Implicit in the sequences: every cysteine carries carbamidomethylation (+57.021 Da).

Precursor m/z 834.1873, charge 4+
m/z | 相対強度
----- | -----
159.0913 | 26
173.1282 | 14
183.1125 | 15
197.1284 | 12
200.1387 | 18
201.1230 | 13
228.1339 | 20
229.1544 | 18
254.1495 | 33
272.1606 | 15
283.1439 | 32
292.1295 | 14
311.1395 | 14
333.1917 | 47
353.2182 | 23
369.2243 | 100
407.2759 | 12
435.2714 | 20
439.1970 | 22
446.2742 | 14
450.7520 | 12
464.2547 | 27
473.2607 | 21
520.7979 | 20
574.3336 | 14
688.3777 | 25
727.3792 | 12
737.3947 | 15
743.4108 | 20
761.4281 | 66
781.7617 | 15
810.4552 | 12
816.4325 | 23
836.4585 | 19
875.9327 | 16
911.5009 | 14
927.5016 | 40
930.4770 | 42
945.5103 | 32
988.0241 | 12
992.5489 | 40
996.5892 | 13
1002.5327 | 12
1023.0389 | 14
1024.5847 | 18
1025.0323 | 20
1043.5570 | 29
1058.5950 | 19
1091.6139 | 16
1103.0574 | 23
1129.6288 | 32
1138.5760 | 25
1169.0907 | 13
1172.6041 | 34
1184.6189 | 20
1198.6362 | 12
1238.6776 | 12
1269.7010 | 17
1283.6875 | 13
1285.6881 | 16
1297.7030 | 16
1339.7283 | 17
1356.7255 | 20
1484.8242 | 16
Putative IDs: {"LLAHPTQPSLACAENFVKAIELNQNGAIWK": 0.99}
Mods: only the fixed ones
Monoisotopic mass: 3332.7340 Da
Share of listed intensity explained: 60%
Backbone bonds with an ion: 18 of 29
Precursor neutral mass: 3332.720 Da
Order not shown by the fragments: L1-H4, P5-Q7, P8-S9, A13-F16, G26-A27, W29-K30
Fragment ions: imm. W at 159.0913; internal SL-CO at 173.1282; internal SL-H2O at 183.1125; internal KA at 200.1387; internal SL at 201.1230; internal LN at 228.1339; internal SLA-H2O at 254.1495; internal SLA at 272.1606; y2 at 333.1917; a4 at 407.2759; b4 at 435.2714; y3 at 446.2742; b9-H2O++ at 464.2547; b9++ at 473.2607; b10-H2O++ at 520.7979; y5 at 574.3336; y6 at 688.3777; b7-H2O at 743.4108; b7 at 761.4281; y7 at 816.4325; b16++ at 875.9327; b9-H2O at 927.5016; y8 at 930.4770; b9 at 945.5103; y18++ at 1023.0389; b19++ at 1025.0323; y9 at 1043.5570; b10 at 1058.5950; y19++ at 1103.0574; b11 at 1129.6288; y20++ at 1138.5760; y10 at 1172.6041; y11 at 1285.6881; y12 at 1356.7255; y13 at 1484.8242

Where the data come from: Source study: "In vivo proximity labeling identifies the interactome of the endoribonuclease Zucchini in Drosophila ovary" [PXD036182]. Taxonomy: Drosophila melanogaster. Recorded for this sample: material: ovary; genotype: transgenic Zucchini-TurboID; treatment: bait: Zucchini-TurboID; extract: streptavidin-enriched biotinylated peptides. The protease used was trypsin. Instrument: Orbitrap Eclipse; fragmentation: HCD.